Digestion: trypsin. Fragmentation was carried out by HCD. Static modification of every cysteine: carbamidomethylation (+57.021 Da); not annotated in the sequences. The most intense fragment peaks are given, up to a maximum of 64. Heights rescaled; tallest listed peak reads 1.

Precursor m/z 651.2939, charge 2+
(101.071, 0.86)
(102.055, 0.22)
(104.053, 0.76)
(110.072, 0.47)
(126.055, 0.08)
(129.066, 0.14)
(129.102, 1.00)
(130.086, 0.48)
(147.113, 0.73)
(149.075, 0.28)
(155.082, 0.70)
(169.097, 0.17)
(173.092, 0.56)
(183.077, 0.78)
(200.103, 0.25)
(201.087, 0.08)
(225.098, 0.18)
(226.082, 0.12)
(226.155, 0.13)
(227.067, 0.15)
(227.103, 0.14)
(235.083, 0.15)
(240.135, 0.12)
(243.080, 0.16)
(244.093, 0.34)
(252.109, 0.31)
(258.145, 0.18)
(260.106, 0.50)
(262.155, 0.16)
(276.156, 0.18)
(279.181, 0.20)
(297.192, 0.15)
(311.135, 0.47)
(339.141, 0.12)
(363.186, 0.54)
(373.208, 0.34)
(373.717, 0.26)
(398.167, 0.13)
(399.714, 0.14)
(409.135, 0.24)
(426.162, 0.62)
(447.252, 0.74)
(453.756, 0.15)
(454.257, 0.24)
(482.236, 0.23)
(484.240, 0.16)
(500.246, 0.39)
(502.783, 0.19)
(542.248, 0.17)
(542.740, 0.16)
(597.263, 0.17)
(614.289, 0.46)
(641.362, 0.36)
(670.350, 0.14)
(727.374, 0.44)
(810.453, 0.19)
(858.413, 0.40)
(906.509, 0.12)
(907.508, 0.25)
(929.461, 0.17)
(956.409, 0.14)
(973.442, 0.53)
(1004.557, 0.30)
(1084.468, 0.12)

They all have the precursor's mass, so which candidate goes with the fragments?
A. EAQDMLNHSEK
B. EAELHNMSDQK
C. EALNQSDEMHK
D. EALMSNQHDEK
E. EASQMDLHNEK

It's A: EAQDMLNHSEK. Match counts for b and y ions: 9 for A, 2 for B, 2 for C, 3 for D and 3 for E.

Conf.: 0.99
Peak labels: 129.102 = y1-H2O | 101.071 = Imm-Q | 183.077 = b2-H2O | 104.053 = Imm-M | 147.113 = y1 | 426.162 = b4-H2O | 173.092 = a2 | 363.186 = y3 | 973.442 = y8 | 130.086 = y1-NH3 | 110.072 = Imm-H | 311.135 = b3-H2O | 614.289 = y5 | 727.374 = y6 | 858.413 = y7 | 500.246 = y4 | 244.093 = internal-QD | 252.109 = internal-NH | 200.103 = internal-AQ | 482.236 = y4-H2O | 102.055 = a1 | 225.098 = internal-HS | 276.156 = y2 | 258.145 = y2-H2O | 597.263 = y5-NH3 | 542.248 = y9-H2O(2+) | 542.740 = y9-NH3(2+) | 956.409 = y8-NH3 | 339.141 = internal-NHS | 1084.468 = y9-NH3 | 201.087 = b2